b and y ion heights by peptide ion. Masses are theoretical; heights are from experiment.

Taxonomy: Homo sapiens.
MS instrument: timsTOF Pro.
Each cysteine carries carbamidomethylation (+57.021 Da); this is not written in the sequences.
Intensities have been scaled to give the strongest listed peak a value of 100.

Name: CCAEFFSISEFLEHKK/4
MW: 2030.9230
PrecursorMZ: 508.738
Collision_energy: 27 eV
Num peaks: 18
321.069 48 b(2)
392.106 79 b(3)
412.267 74 y(3)
465.756 48 y(7)++
509.272 35 y(8)++
521.148 94 b(4)
541.309 43 y(4)
565.814 29 y(9)++
609.330 45 y(10)++
654.393 40 y(5)
668.217 100 b(5)
682.864 41 y(11)++
756.398 52 y(12)++
801.462 36 y(6)
902.317 55 b(7)
930.504 21 y(7)
1017.536 34 y(8)
1217.652 31 y(10)

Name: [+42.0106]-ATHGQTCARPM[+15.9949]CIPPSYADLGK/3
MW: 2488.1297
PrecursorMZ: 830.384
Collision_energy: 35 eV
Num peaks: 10
317.218 100 y(3)
352.162 14 b(3)
409.183 57 b(4)
503.282 55 y(5)
537.242 39 b(5)
638.289 74 b(6)
715.292 59 b(12)++
771.834 30 b(13)++
846.416 84 y(15)++
1069.495 34 y(19)++

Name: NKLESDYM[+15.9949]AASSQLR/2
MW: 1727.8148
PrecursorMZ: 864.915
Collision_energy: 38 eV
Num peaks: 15
243.145 62 b(2)
356.229 79 b(3)
485.272 66 b(4)
503.294 42 y(4)
590.326 42 y(5)
661.363 70 y(6)
687.331 49 b(6)
732.400 26 y(7)
850.394 100 b(7)
1042.499 25 y(9)
1068.467 12 b(9)
1139.504 34 b(10)
1157.526 46 y(10)
1244.558 51 y(11)
1373.600 32 y(12)

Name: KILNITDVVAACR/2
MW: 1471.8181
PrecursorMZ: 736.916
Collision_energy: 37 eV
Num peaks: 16
335.150 13 y(2)
355.270 11 b(3)
406.187 7 y(3)
469.313 22 b(4)
477.224 14 y(4)
576.292 18 y(5)
582.397 9 b(5)
675.361 4 y(6)
683.445 8 b(6)
790.388 22 y(7)
798.472 19 b(7)
891.435 100 y(8)
996.609 13 b(9)
1004.519 8 y(9)
1118.562 29 y(10)
1231.646 13 y(11)

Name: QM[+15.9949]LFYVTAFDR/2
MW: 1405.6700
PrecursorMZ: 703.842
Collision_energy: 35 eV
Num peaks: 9
276.101 69 b(2)
437.214 73 y(3)
508.251 53 y(4)
536.254 27 b(4)
609.299 67 y(5)
708.367 68 y(6)
871.431 96 y(7)
1018.499 100 y(8)
1131.583 59 y(9)

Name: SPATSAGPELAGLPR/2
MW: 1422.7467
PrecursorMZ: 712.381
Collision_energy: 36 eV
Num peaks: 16
256.129 80 b(3)
272.172 51 y(2)
357.177 100 b(4)
442.277 25 y(4)
444.209 64 b(5)
513.314 55 y(5)
515.246 38 b(6)
572.267 69 b(7)
626.398 49 y(6)
755.441 51 y(7)
852.494 50 y(8)
909.515 48 y(9)
980.552 74 y(10)
1067.584 49 y(11)
1152.589 19 b(13)
1168.632 23 y(12)

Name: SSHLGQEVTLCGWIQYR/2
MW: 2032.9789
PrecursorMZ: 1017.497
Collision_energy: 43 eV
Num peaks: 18
312.130 89 b(3)
338.182 29 y(2)
425.214 45 b(4)
466.241 53 y(3)
482.236 36 b(5)
579.325 38 y(4)
610.294 24 b(6)
739.337 21 b(7)
765.404 76 y(5)
822.426 21 y(6)
838.405 100 b(8)
939.453 36 b(9)
982.456 71 y(7)
1052.537 14 b(10)
1095.540 27 y(8)
1196.588 32 y(9)
1295.656 10 y(10)
1609.779 27 y(13)

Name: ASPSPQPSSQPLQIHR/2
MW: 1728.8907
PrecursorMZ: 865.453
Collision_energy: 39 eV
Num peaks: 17
312.178 100 y(2)
343.161 45 b(4)
425.262 26 y(3)
440.214 19 b(5)
553.320 35 y(4)
568.273 47 b(6)
666.405 9 y(5)
752.357 31 b(8)
763.457 47 y(6)
967.448 36 b(10)
978.548 29 y(8)
1065.580 9 y(9)
1162.633 41 y(10)
1177.585 36 b(12)
1290.691 8 y(11)
1387.744 34 y(12)
1418.727 7 b(14)

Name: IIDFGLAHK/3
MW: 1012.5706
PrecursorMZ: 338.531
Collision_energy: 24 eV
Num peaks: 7
284.172 76 y(2)
355.209 55 y(3)
394.208 38 y(7)++
468.293 36 y(4)
525.314 100 y(5)
672.383 34 y(6)
787.410 16 y(7)

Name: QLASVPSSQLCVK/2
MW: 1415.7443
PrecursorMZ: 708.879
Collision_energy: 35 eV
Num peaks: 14
242.150 26 b(2)
313.187 29 b(3)
400.219 26 b(4)
406.212 19 y(3)
499.287 28 b(5)
519.296 16 y(4)
683.372 37 b(7)
734.387 19 y(6)
770.404 28 b(8)
821.419 7 y(7)
918.471 100 y(8)
1017.540 31 y(9)
1104.572 45 y(10)
1175.609 7 y(11)